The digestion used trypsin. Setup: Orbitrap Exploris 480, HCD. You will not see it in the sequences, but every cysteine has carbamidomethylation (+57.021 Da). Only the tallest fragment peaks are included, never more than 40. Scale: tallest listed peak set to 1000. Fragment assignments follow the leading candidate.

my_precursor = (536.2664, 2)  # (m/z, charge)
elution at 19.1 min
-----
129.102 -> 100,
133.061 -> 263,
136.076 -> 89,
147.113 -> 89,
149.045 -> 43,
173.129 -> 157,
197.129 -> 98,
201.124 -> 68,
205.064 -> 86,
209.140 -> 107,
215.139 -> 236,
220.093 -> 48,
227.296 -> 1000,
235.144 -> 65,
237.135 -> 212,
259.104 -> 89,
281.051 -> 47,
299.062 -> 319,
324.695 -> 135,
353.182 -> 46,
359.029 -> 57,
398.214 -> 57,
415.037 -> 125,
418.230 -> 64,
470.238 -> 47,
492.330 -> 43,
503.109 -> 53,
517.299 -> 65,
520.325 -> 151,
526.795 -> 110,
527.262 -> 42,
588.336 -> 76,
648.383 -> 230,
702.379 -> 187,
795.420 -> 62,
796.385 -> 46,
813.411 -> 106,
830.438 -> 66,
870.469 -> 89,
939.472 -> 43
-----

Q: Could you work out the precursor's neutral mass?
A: That works out to 1070.518 Da: (m/z − 1.00728) × 2.

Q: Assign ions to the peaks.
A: 133.061 -> y1 +N | 220.093 -> y2 +S | 237.135 -> b2 +HV | 520.325 -> b5 +IGL | 648.383 -> b6 +Q | 324.695 -> b6^2+ | 795.420 -> b7 +M[+15.9949] | 398.214 -> b7^2+ | 939.472 -> b9 +GS | 470.238 -> b9^2+ | 259.104 -> y3-18 | 870.469 -> y9-64 | 209.140 -> a2 | 492.330 -> a5 | 527.262 -> precursor-18^2+

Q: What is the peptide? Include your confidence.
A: HVIGLQM[+15.9949]GSN
Reliability: 0.99

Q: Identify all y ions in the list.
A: y1 and y2.